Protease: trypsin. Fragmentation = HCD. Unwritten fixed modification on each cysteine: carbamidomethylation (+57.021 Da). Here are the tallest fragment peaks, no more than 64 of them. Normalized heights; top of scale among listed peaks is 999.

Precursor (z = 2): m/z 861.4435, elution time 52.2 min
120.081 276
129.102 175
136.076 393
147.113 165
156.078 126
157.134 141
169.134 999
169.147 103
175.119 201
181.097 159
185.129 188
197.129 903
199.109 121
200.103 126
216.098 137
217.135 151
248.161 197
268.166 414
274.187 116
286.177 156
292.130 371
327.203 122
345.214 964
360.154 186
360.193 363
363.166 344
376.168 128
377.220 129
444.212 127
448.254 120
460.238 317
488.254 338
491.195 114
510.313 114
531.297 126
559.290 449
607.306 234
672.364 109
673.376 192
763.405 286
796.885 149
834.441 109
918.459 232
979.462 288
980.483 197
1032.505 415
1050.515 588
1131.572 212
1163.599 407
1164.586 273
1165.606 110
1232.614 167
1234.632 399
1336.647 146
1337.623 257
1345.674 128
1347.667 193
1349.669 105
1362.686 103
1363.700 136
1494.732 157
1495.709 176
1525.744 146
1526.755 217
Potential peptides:
#1 PVYQAIASEGVFDPTK: near certain, 99%
Chemical formula: C79H120N18O25
Precursor mass error: +3.0 ppm
Explained intensity: 69%
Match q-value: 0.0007
Precursor neutral mass: 1720.872 Da
Fragment matches: 169.13 -> a2, 345.21 -> y3, 197.13 -> b2, 1050.52 -> y10, 559.29 -> b5, 1032.51 -> y10-H2O, 1163.60 -> y11, 1234.63 -> y12, 136.08 -> immonium Y, 292.13 -> internal YQ, 360.19 -> b3, 363.17 -> internal YQA, 488.25 -> b4, 460.24 -> y4, 979.46 -> y9, 763.41 -> y7, 120.08 -> immonium F, 607.31 -> y5, 1526.76 -> y14 isotope, 248.16 -> y2, 185.13 -> internal AI, 360.15 -> internal FDP, 129.10 -> y1-H2O, 147.11 -> y1, 181.10 -> internal PT-H2O, 1525.74 -> y14, 157.13 -> internal AI-CO, 1363.70 -> y13 isotope, 1345.67 -> y13-NH3, 200.10 -> internal QA, 531.30 -> a5, 327.20 -> y3-H2O, 199.11 -> internal PT, 672.36 -> b6, 1362.69 -> y13